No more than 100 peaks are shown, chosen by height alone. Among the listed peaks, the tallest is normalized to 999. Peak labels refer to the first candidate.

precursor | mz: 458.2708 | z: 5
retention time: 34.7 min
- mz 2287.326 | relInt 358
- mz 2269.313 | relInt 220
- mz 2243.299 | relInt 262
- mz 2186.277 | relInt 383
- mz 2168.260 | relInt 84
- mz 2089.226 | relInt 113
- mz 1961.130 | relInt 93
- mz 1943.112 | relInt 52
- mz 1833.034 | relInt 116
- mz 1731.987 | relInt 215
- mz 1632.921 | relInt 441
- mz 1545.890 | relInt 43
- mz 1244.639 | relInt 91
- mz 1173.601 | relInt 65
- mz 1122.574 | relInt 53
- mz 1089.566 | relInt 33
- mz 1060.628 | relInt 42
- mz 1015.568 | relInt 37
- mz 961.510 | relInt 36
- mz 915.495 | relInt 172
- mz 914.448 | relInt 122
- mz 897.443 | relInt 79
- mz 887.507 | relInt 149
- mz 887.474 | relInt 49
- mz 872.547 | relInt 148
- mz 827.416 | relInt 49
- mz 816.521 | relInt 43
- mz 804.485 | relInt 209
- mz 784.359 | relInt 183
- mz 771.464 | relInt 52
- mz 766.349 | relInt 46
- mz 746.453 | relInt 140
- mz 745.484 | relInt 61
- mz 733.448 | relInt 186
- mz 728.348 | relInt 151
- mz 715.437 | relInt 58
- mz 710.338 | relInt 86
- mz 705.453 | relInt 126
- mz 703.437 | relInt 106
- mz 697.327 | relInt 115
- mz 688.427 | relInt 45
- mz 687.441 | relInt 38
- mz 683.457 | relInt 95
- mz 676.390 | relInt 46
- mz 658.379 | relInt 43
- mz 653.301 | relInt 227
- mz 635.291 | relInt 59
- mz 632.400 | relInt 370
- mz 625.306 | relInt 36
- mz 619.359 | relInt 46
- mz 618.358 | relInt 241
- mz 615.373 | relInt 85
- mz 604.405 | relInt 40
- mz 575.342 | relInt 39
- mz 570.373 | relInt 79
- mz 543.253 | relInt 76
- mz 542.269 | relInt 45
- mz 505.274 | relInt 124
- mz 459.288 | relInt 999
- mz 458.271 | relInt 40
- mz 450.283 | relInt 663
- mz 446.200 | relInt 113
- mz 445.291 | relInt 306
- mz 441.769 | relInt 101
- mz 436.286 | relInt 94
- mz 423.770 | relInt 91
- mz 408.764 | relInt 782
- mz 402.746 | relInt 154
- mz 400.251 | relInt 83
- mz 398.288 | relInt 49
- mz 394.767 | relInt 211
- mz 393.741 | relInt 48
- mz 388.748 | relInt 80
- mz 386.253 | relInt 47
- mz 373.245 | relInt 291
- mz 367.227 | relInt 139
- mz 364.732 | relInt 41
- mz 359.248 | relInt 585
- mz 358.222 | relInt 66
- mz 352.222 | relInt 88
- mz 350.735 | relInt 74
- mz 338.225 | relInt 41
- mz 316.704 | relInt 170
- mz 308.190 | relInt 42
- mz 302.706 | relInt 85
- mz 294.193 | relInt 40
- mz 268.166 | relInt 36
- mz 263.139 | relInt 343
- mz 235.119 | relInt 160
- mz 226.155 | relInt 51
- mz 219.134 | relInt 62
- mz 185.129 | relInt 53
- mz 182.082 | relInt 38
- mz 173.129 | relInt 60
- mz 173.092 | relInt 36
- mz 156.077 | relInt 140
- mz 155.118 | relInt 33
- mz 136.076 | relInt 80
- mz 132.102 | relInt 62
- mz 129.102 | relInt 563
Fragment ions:
m/z 458.27: parent^5
m/z 505.27: y5
m/z 618.36: y6
m/z 619.36: y6 M+1
m/z 746.45: y7
m/z 1060.63: y9
m/z 1545.89: y13
m/z 1632.92: y14
m/z 1731.99: y15
m/z 1833.03: y16
m/z 1943.11: y17-H2O
m/z 1961.13: y17
m/z 2089.23: y18
m/z 2168.26: y19-H2O
m/z 2186.28: y19
m/z 2287.33: parent
Sequence: TPKKTVSSRLEWKKLGRSVS (0.99)
Theoretical neutral mass: 2286.3172 Da
Precursor mass error: +0.2 ppm
Matched intensity: 18%
Cleavages seen: 11 of 19
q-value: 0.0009
Organism: Homo sapiens

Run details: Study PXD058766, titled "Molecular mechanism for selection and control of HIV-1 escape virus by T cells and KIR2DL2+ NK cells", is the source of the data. The study's record names Homo sapiens and Human immunodeficiency virus 1. Proteolytic digestion was not part of the sample preparation. Source instrument: Q Exactive HF.